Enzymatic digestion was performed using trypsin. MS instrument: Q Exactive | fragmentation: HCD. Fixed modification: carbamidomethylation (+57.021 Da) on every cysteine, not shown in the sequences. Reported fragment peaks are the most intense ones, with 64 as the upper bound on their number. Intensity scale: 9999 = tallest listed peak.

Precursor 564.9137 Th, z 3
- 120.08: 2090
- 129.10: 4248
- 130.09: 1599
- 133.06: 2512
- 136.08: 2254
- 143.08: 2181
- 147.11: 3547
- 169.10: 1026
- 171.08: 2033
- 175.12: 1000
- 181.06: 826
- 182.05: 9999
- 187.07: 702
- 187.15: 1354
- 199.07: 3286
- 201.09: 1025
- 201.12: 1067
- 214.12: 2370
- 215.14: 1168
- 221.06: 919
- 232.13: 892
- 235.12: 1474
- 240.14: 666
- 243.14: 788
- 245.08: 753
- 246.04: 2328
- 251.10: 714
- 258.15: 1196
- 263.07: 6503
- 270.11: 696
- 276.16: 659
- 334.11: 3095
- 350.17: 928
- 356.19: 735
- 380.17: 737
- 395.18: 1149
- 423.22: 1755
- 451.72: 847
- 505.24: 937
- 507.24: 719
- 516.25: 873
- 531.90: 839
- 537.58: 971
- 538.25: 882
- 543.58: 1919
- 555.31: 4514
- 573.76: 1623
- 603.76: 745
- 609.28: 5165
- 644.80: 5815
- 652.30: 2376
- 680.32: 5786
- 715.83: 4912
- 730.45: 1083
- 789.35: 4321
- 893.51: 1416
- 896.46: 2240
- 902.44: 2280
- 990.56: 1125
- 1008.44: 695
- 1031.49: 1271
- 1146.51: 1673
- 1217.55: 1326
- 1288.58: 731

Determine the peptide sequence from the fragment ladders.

Precursor neutral mass is 1691.719 Da (m/z 564.9137, charge state 3+).

Here is the y series, read from the C-terminus and starting from water plus a proton (19.018):
y1 147.11: +128.09 = K
y2 276.16: +129.05 = E
y3 423.22: +147.06 = F
y4 538.25: +115.03 = D
y5 652.30: +114.05 = N
y6 789.35: +137.05 = H
y7 902.44: +113.09 = L/I
y8 1031.49: +129.05 = E
y9 1146.51: +115.02 = D
y10 1217.55: +71.04 = A
y11 1288.58: +71.03 = A
From the end of the y ladder to the whole peptide (MH+): 404.15 = residues left unassigned

With a proton (1.007) as the starting point, the b ladder from the N-terminus reads:
b2 263.07: +262.06 = a gap, perhaps D + M(+15.99), or M + M
b3 334.11: +71.04 = A

Between the cleavages of b 334.11 and y 1288.58, by the precursor mass: 71.04 = A

These singly charged ions give only part of the sequence: (262.06 Da)AAAADELHNDFEK. Read L as L or I.

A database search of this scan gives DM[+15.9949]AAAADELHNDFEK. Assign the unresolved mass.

Gap 262.06 -> DM[+15.9949] (262.062)
Total: 1691.710 Da calculated, 1691.719 Da from the precursor.

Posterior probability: 0.99
Identified fragments: 120.08 [immonium F], 129.10 [y1-H2O+], 130.09 [y1-NH3+], 143.08 [internal-AA], 147.11 [y1+], 187.07 [internal-AD], 199.07 [b2-CH4SO+], 214.12 [internal-AAA], 215.14 [internal-EL-CO], 243.14 [internal-EL], 245.08 [internal-DE], 258.15 [y2-H2O+], 263.07 [b2+], 270.11 [b3-CH4SO+], 276.16 [y2+], 334.11 [b3+], 395.18 [y6++], 423.22 [y3+], 451.72 [y7++], 507.24 [y8-H2O++], 516.25 [y8++], 538.25 [y4+], 543.58 [precursor-CH4SO+++], 573.76 [y9++], 609.28 [y10++], 644.80 [y11++], 652.30 [y5+], 680.32 [y12++], 715.83 [y13++], 789.35 [y6+], 902.44 [y7+], 1031.49 [y8+], 1146.51 [y9+], 1217.55 [y10+], 1288.58 [y11+]